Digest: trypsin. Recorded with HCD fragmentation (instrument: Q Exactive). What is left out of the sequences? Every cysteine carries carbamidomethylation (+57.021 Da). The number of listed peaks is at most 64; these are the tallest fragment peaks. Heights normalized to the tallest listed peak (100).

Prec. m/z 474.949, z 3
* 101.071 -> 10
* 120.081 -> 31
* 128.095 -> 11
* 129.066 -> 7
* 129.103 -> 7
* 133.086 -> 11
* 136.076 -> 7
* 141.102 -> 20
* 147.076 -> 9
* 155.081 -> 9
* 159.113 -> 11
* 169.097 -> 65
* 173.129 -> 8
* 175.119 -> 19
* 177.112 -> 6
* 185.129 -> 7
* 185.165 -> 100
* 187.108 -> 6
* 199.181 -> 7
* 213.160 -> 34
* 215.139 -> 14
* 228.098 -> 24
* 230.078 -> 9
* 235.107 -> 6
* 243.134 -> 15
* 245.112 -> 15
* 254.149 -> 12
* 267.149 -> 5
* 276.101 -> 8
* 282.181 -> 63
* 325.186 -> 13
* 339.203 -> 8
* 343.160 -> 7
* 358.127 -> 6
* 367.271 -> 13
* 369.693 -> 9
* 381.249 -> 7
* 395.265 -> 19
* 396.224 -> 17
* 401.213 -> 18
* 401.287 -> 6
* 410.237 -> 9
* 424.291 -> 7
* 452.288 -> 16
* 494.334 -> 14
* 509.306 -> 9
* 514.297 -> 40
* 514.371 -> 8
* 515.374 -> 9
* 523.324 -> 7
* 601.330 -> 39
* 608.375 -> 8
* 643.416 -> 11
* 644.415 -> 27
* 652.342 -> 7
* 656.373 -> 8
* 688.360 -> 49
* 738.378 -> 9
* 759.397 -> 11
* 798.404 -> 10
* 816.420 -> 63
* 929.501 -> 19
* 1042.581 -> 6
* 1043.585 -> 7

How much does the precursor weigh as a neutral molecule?
1421.825 Da, where the mass equals 3 times (m/z − 1.00728).

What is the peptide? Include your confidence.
{"IVPALIGASSLRPE": "very strong, 99%"}

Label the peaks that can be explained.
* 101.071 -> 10 [none]
* 120.081 -> 31 [none]
* 128.095 -> 11 [none]
* 129.066 -> 7 [none]
* 129.103 -> 7 [none]
* 133.086 -> 11 [none]
* 136.076 -> 7 [none]
* 141.102 -> 20 [none]
* 147.076 -> 9 [none]
* 155.081 -> 9 [none]
* 159.113 -> 11 [none]
* 169.097 -> 65 [none]
* 173.129 -> 8 [none]
* 175.119 -> 19 [none]
* 177.112 -> 6 [none]
* 185.129 -> 7 [none]
* 185.165 -> 100 [a2]
* 187.108 -> 6 [none]
* 199.181 -> 7 [none]
* 213.160 -> 34 [b2]
* 215.139 -> 14 [none]
* 228.098 -> 24 [none]
* 230.078 -> 9 [none]
* 235.107 -> 6 [none]
* 243.134 -> 15 [none]
* 245.112 -> 15 [y2]
* 254.149 -> 12 [none]
* 267.149 -> 5 [none]
* 276.101 -> 8 [none]
* 282.181 -> 63 [int(PAL)]
* 325.186 -> 13 [none]
* 339.203 -> 8 [none]
* 343.160 -> 7 [none]
* 358.127 -> 6 [none]
* 367.271 -> 13 [none]
* 369.693 -> 9 [none]
* 381.249 -> 7 [b4]
* 395.265 -> 19 [int(PALI)]
* 396.224 -> 17 [none]
* 401.213 -> 18 [y3]
* 401.287 -> 6 [none]
* 410.237 -> 9 [none]
* 424.291 -> 7 [none]
* 452.288 -> 16 [int(PALIG)]
* 494.334 -> 14 [b5]
* 509.306 -> 9 [none]
* 514.297 -> 40 [y4]
* 514.371 -> 8 [none]
* 515.374 -> 9 [none]
* 523.324 -> 7 [int(PALIGA)]
* 601.330 -> 39 [y5]
* 608.375 -> 8 [none]
* 643.416 -> 11 [none]
* 644.415 -> 27 [none]
* 652.342 -> 7 [none]
* 656.373 -> 8 [none]
* 688.360 -> 49 [y6]
* 738.378 -> 9 [none]
* 759.397 -> 11 [y7]
* 798.404 -> 10 [y8-H2O]
* 816.420 -> 63 [y8]
* 929.501 -> 19 [y9]
* 1042.581 -> 6 [y10]
* 1043.585 -> 7 [y10+i]

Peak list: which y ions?
y2, y3, y4, y5, y6, y7, y8, y9 and y10.

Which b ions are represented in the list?
b2, b4 and b5.